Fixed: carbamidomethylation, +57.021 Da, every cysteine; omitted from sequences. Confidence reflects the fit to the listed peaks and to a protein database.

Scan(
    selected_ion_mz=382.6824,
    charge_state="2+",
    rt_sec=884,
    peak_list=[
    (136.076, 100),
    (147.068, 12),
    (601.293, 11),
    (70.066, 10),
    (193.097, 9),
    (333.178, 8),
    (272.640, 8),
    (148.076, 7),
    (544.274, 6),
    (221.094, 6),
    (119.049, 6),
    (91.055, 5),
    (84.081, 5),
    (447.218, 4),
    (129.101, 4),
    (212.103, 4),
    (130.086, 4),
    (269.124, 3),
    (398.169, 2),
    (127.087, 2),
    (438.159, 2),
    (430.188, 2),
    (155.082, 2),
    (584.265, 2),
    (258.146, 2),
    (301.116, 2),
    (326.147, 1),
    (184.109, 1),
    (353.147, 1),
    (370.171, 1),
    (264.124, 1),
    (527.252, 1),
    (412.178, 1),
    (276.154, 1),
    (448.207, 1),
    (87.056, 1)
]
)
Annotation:
276.154: y2 +EK
333.178: y3 +G
447.218: y4 +N
544.274: y5 +P
272.640: y5++
601.293: y6 +G
221.094: b2 +YG
129.101: y1-H2O
130.086: y1-NH3
258.146: y2-H2O
430.188: y4-NH3
527.252: y5-NH3
264.124: y5-NH3++
584.265: y6-NH3
193.097: a2
127.087: int GP-CO
155.082: int GP
184.109: int PN-CO
212.103: int PN
269.124: int GPN
301.116: int NGE
326.147: int GPNG
398.169: int PNGE
70.066: Imm-P
84.081: Imm-K-NH3
87.056: Imm-N
136.076: Imm-Y
Peptide: YGPNGEK
ID confidence: confident, 99%
Elemental formula: C33H49N9O12; Calculated monoisotopic mass: 763.3501 Da; Matched intensity: 85%; Source protein: Small ribosomal subunit protein uS8 (rpsH, P66632); Organism: Streptococcus pneumoniae; Observed mass: 763.350 Da

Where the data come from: Material from Streptococcus pneumoniae TIGR4 was analysed. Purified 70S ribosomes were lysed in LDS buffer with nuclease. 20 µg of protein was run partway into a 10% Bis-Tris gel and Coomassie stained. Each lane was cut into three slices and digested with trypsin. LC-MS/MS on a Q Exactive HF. Sample details: strain: TIGR4; material: purified 70S ribosome; extract: in-gel trypsin digest, three gel slices. For digestion, trypsin was used. The measurements were made on Q Exactive HF.